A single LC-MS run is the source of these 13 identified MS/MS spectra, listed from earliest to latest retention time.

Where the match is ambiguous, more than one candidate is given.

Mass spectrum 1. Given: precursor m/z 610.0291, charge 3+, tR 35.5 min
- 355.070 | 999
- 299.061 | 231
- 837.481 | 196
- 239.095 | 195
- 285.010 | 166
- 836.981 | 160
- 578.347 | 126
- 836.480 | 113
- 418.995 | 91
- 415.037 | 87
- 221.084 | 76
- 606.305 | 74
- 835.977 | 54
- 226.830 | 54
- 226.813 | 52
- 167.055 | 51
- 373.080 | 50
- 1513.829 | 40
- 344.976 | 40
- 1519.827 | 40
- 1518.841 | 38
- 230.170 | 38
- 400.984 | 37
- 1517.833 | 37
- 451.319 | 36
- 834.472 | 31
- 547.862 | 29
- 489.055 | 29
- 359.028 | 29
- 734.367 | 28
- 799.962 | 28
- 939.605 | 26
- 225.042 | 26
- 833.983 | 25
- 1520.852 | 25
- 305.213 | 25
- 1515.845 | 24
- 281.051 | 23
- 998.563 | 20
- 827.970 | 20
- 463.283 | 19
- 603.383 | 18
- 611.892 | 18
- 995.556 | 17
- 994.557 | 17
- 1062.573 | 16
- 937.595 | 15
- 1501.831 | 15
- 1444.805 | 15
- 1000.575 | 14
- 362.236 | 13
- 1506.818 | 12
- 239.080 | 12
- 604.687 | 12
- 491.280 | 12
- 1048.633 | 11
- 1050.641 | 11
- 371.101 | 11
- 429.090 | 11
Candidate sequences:
1) (tmtpro)-GEDQPNK(tmtpro)K(tmtpro) (90%)
Matched peaks:
451.319 y1
547.862 y4++
611.892 y5++
362.236 b1
491.280 b2
606.305 b3
734.367 b4
603.383 y5-NH3++
463.283 a2
305.213 intact tag

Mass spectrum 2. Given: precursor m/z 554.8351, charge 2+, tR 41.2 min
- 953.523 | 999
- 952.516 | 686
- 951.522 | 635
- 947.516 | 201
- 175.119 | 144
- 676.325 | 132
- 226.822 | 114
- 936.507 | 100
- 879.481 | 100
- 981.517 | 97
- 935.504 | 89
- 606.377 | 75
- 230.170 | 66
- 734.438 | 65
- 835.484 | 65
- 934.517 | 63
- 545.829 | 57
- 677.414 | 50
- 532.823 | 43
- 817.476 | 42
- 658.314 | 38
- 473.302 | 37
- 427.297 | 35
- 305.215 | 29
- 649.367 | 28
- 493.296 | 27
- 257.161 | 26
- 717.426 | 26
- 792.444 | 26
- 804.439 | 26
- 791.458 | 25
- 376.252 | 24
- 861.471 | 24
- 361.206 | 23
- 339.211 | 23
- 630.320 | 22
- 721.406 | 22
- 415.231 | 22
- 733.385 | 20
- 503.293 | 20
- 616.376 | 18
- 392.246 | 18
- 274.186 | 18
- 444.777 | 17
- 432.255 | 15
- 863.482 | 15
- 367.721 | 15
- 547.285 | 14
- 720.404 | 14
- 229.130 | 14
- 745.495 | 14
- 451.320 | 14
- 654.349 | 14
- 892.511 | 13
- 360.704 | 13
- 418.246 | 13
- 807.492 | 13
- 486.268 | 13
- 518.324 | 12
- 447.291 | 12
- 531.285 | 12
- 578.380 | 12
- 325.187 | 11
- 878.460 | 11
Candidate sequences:
1) (tmtpro)-STLAGTVR (99%)
Matched peaks:
175.119 y1
274.186 y2
432.255 y4
503.293 y5
616.376 y6
717.426 y7
392.246 b1
493.296 b2
606.377 b3
677.414 b4
734.438 b5
835.484 b6
257.161 y2-NH3
415.231 y4-NH3
486.268 y5-NH3
817.476 b6-H2O
578.380 a3
807.492 a6
545.829 prec-H2O++
305.215 intact tag

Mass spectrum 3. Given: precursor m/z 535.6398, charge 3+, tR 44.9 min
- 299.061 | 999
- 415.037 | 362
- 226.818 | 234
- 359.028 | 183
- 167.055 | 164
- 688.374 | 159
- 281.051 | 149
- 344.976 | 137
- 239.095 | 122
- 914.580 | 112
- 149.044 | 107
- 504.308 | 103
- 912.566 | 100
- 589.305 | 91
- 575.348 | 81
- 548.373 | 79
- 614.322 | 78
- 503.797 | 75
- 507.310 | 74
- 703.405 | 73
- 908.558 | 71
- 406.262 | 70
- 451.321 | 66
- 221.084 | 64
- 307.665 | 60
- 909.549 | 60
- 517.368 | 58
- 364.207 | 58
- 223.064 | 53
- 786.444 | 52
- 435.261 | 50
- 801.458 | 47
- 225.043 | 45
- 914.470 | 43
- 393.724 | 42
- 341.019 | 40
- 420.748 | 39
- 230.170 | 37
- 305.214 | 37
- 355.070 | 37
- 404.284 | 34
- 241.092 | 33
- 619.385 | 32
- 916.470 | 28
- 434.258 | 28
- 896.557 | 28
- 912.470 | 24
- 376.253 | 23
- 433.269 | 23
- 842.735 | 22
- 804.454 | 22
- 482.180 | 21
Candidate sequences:
1) (tmtpro)-AGAAQTIVASQQR (90%)
Matched peaks:
589.305 y5
688.374 y6
801.458 y7
376.253 b1
433.269 b2
504.308 b3
575.348 b4
703.405 b5
804.454 b6
786.444 b6-H2O
305.214 intact tag

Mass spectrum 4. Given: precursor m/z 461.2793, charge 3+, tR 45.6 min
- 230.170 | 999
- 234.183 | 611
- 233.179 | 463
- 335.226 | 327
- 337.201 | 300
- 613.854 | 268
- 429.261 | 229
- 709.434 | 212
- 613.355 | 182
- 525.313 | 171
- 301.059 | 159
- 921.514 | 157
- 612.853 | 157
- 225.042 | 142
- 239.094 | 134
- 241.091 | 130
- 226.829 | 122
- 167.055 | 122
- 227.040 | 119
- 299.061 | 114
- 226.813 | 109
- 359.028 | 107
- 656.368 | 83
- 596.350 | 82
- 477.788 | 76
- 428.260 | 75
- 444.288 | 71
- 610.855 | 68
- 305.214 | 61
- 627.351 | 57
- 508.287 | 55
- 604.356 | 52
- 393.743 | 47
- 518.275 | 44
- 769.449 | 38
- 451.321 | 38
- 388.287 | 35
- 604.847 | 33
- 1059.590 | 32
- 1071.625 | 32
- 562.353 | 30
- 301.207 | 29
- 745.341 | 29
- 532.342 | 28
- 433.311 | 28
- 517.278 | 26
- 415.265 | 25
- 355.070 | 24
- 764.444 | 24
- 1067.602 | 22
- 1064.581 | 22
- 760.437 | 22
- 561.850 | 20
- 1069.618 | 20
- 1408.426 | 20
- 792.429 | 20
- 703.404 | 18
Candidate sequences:
1) (tmtpro)-RPDLAPPVGR (99%)
Matched peaks:
428.260 y4
525.313 y5
596.350 y6
709.434 y7
921.514 y9
337.201 b3++
393.743 b4++
429.261 b5++
477.788 b6++
604.356 b9++
508.287 y5-NH3
656.368 b3-NH3
769.449 b4-NH3
305.214 intact tag

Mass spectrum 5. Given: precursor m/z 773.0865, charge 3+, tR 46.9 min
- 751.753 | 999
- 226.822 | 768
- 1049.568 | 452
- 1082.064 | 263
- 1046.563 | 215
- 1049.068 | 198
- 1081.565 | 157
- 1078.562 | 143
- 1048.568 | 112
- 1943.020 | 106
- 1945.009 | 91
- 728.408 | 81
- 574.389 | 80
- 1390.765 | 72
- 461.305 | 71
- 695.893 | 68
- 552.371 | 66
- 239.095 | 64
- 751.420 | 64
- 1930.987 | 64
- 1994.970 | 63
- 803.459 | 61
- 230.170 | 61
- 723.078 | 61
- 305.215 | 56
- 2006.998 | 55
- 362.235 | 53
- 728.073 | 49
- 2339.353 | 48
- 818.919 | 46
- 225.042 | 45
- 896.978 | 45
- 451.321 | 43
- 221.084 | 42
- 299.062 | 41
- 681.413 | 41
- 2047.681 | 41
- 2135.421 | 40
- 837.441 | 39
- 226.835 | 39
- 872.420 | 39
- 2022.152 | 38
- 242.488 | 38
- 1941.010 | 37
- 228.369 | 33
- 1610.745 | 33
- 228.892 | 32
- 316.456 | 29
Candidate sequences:
1) (tmtpro)-GVIYQGREPNM(ox)AETK(tmtpro) (90%)
Matched peaks:
451.321 y1
552.371 y2
681.413 y3
872.420 y12++
362.235 b1
461.305 b2
574.389 b3
818.919 b12++
751.753 prec-CH4SO+++
305.215 intact tag

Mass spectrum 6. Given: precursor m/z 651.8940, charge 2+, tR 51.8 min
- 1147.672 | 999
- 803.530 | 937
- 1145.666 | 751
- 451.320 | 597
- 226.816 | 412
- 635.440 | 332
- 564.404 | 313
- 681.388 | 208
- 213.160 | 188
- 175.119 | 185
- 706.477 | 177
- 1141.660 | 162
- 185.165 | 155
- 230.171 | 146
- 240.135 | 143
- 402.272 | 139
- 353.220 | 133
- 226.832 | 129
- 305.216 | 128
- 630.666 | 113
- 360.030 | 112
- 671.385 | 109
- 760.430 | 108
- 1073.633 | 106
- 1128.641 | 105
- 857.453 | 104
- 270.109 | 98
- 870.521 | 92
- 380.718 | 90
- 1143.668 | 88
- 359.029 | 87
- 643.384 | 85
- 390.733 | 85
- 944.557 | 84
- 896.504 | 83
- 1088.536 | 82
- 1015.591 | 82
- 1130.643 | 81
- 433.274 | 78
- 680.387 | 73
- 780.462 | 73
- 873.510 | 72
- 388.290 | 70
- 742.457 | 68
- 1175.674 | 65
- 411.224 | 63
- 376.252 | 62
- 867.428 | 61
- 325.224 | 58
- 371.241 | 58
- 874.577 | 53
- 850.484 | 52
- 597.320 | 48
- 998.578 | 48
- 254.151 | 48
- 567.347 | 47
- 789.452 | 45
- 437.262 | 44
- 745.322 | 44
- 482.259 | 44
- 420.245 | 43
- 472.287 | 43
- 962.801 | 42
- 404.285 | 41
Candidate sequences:
1) (tmtpro)-QQQALAALR (90%)
Matched peaks:
175.119 y1
742.457 y7
870.521 y8
433.274 b1
760.430 b4
873.510 b5
944.557 b6
1015.591 b7
671.385 b3-H2O
998.578 b7-NH3
643.384 prec-NH3++
305.216 intact tag

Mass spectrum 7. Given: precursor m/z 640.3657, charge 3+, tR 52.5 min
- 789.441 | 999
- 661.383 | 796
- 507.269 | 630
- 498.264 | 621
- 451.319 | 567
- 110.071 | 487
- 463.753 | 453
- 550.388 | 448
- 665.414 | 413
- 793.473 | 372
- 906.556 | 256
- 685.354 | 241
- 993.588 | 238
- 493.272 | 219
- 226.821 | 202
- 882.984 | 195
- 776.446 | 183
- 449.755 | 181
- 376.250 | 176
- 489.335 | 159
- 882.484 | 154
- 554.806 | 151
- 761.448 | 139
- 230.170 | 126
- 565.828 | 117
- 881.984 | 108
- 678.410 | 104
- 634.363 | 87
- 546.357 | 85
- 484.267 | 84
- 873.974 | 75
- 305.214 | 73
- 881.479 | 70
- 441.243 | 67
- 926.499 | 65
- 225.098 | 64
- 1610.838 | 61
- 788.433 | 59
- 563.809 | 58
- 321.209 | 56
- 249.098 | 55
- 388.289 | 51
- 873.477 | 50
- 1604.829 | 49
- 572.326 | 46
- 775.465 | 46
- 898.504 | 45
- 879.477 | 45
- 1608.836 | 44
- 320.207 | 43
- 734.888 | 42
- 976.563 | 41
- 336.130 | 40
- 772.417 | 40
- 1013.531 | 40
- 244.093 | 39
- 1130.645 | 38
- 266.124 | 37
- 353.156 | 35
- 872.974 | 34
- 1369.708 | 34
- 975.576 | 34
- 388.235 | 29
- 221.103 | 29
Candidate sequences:
1) (tmtpro)-ALGDQHSLQDVK(tmtpro) (99%)
Matched peaks:
451.319 y1
550.388 y2
665.414 y3
793.473 y4
906.556 y5
993.588 y6
1130.645 y7
565.828 y7++
772.417 y11++
376.250 b1
489.335 b2
546.357 b3
661.383 b4
789.441 b5
926.499 b6
463.753 b6++
1013.531 b7
507.269 b7++
563.809 b8++
1369.708 b10
685.354 b10++
734.888 b11++
775.465 y4-H2O
776.446 y4-NH3
388.235 y4-H2O++
975.576 y6-H2O
976.563 y6-NH3
498.264 b7-H2O++
554.806 b8-H2O++
761.448 a5
898.504 a6
634.363 prec-H2O+++
225.098 int. HS
244.093 int. DQ
266.124 int. QH
353.156 int. QHS
110.071 imm(H)
305.214 intact tag

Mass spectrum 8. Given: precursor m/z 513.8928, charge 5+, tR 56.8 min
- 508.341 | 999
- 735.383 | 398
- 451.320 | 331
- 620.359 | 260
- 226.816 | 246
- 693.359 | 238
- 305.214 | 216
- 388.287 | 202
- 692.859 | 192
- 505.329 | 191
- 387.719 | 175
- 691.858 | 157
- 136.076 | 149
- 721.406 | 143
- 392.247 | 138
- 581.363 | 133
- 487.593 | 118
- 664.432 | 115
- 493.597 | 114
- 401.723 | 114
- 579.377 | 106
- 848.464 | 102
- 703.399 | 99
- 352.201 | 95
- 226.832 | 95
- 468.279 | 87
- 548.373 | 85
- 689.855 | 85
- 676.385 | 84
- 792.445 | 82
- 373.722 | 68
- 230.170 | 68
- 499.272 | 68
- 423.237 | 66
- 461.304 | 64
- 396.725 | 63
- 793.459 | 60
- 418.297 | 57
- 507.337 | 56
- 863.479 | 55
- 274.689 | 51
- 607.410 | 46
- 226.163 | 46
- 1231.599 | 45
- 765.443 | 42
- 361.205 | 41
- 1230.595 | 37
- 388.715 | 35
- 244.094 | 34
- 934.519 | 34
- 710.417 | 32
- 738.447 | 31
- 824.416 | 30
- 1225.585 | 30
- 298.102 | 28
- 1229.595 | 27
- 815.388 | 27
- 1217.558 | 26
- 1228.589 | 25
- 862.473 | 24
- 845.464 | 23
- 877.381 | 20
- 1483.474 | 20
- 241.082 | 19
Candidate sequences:
1) (tmtpro)-SIDTAAAYK(tmtpro)NEEGVGK(tmtpro) (99%)
Matched peaks:
451.320 y1
226.163 y1++
508.341 y2
607.410 y3
664.432 y4
392.247 b1
505.329 b2
620.359 b3
721.406 b4
792.445 b5
863.479 b6
934.519 b7
765.443 b9++
703.399 b4-H2O
845.464 b6-H2O
244.094 int. NE
710.417 int. YK(tmtpro)N
738.447 int. AAYK(tmtpro)
136.076 imm(Y)
305.214 intact tag

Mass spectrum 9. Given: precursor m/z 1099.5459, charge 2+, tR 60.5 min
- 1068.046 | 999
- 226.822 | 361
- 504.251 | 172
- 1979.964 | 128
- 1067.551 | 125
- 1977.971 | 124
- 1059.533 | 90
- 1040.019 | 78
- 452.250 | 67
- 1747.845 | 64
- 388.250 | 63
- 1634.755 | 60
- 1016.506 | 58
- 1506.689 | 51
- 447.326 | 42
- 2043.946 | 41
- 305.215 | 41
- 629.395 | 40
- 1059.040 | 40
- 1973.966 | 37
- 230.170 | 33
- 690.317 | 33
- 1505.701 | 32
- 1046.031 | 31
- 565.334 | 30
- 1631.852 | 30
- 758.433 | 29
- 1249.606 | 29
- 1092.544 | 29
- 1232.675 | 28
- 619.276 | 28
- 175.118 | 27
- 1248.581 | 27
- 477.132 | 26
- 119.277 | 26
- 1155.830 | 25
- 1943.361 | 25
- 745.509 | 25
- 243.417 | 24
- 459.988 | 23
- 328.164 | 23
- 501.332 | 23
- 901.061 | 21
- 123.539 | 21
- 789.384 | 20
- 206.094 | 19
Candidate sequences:
1) (tmtpro)-M(ox)IQEQTMLNVADNSGAR (90%)
Matched peaks:
175.118 y1
504.251 y5
619.276 y6
690.317 y7
789.384 y8
1016.506 y10
1248.581 y12
1505.701 y14
452.250 b1
565.334 b2
501.332 b2-CH4SO
629.395 b3-CH4SO
758.433 b4-CH4SO
1067.551 prec-CH4SO++
305.215 intact tag

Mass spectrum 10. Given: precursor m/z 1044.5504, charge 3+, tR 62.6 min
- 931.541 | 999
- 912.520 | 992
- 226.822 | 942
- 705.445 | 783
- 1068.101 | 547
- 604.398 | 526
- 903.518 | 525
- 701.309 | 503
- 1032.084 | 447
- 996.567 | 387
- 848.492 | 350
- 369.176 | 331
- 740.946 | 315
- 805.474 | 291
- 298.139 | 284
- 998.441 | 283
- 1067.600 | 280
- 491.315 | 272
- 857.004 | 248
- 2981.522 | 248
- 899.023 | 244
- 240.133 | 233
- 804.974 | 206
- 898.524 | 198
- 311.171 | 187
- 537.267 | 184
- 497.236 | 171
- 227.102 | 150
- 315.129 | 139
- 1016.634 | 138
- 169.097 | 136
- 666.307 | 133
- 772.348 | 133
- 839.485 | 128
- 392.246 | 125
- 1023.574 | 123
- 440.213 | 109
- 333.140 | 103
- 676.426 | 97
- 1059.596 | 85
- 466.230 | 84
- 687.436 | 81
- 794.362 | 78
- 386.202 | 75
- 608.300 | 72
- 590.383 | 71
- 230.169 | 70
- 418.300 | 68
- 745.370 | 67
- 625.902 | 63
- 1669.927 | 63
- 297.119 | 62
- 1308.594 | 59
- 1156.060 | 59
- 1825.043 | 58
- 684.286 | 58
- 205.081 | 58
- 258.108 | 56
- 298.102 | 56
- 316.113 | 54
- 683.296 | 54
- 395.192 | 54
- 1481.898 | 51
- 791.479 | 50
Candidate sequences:
1) (tmtpro)-LSIK(tmtpro)EATEQSQPAAAPEAPAAEQGE (99%)
Matched peaks:
205.081 y2
333.140 y3
701.309 y7
772.348 y8
998.441 y10
1308.594 y14
418.300 b1
590.383 b5++
625.902 b6++
676.426 b7++
740.946 b8++
804.974 b9++
848.492 b10++
912.520 b11++
996.567 b13++
1032.084 b14++
1067.600 b15++
315.129 y3-H2O
316.113 y3-NH3
683.296 y7-H2O
684.286 y7-NH3
839.485 b10-H2O++
903.518 b11-H2O++
1023.574 b14-NH3++
240.133 int. PAA
298.139 int. APE
311.171 int. PAAA
369.176 int. AAPE
395.192 int. PEAP
466.230 int. PEAPA
497.236 int. PAAEQ
537.267 int. PAAAPE
805.474 b9++ isotope
1068.101 b15++ isotope

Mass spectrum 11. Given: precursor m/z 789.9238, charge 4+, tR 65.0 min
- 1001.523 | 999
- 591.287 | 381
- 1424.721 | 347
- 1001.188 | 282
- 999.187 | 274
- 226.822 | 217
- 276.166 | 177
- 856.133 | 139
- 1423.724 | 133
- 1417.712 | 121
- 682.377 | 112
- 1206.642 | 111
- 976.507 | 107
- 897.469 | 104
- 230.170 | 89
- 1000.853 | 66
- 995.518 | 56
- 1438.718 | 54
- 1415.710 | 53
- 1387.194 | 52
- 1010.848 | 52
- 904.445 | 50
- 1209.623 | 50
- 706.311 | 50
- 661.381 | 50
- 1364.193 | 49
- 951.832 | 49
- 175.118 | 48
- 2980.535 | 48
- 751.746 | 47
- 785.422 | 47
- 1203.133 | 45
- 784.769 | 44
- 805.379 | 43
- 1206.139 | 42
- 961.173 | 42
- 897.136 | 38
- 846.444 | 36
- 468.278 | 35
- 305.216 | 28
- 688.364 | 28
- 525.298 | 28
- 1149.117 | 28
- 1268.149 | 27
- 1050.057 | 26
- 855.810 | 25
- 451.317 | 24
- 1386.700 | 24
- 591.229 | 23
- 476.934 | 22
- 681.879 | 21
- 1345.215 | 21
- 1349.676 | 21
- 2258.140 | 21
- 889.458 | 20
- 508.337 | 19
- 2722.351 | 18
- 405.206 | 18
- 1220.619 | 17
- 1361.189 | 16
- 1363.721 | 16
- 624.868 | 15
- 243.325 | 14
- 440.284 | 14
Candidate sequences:
1) (tmtpro)-YGYQK(tmtpro)DQAEK(tmtpro)EVVDWETR (99%)
Matched peaks:
175.118 y1
276.166 y2
405.206 y3
591.287 y4
706.311 y5
805.379 y6
904.445 y7
897.469 y12++
1345.215 y17++
897.136 y17+++
468.278 b1
525.298 b2
688.364 b3
624.868 b5++
682.377 b6++
846.444 b9++
751.746 b11+++
784.769 b12+++
856.133 b14+++
961.173 b16+++
440.284 a1
785.422 prec-H2O++++
305.216 intact tag

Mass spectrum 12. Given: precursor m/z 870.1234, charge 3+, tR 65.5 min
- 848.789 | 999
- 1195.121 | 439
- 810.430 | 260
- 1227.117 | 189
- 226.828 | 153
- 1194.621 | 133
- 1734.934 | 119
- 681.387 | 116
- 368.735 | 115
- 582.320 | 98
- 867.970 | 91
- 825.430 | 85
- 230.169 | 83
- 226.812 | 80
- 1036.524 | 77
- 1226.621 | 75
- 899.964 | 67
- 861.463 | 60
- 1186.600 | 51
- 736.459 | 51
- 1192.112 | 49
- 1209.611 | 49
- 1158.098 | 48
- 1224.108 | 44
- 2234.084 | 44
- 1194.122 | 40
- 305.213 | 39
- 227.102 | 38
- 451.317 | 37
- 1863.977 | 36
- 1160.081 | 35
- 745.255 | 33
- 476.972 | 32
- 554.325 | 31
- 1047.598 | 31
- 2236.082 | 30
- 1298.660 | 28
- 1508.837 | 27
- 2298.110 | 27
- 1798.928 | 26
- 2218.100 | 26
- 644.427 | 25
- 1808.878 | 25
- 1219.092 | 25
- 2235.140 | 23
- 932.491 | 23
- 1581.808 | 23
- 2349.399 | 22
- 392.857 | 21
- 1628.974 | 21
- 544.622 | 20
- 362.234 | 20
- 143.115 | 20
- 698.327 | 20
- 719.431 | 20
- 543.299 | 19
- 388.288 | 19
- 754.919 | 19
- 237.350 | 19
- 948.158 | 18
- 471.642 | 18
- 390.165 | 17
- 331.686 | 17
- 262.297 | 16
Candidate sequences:
1) (tmtpro)-GGYVEPEYVQAM(ox)LDREK(tmtpro) (99%)
Matched peaks:
451.317 y1
736.459 y3
368.735 y3++
1798.928 y12
899.964 y12++
362.234 b1
582.320 b3
681.387 b4
810.430 b5
1036.524 b7
1298.660 b9
719.431 y3-NH3
1508.837 y10-CH4SO
1734.934 y12-CH4SO
867.970 y12-CH4SO++
1863.977 y13-CH4SO
554.325 a3
848.789 prec-CH4SO+++
390.165 int. PEY
305.213 intact tag

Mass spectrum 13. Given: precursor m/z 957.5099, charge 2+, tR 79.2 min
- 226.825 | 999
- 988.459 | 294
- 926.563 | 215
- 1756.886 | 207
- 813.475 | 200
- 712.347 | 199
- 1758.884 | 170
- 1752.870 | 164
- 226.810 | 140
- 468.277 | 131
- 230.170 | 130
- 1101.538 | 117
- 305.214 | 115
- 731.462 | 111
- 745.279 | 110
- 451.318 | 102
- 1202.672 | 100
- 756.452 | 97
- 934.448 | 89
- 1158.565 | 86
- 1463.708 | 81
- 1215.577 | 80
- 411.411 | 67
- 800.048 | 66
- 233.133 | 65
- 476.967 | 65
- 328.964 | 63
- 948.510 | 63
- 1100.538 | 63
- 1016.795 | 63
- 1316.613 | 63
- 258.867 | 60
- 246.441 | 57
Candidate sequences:
1) (tmtpro)-YEDFELGGTFK(tmtpro) (99%)
Matched peaks:
451.318 y1
756.452 y4
813.475 y5
926.563 y6
1202.672 y8
468.277 b1
712.347 b3
988.459 b5
1101.538 b6
1158.565 b7
1215.577 b8
1316.613 b9
1463.708 b10
948.510 prec-H2O++
305.214 intact tag

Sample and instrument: Protease: trypsin. Which instrument? Orbitrap Fusion Lumos.